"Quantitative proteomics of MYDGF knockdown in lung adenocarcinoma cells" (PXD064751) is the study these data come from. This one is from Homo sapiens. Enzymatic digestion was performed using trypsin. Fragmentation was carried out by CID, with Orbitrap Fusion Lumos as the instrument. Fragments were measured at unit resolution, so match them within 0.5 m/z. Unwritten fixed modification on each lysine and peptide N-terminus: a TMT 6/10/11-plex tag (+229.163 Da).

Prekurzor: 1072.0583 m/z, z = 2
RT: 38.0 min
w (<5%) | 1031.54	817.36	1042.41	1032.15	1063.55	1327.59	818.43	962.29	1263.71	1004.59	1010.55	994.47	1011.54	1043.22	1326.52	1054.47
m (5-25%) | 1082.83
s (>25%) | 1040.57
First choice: TLEEDEEELFKM(+15.99)R
Est. probability: 0.60
Other possibilities: anything else (prob. 0.40)
Assignments:
ion	m/z
b5	817.36
b5 M+1	818.43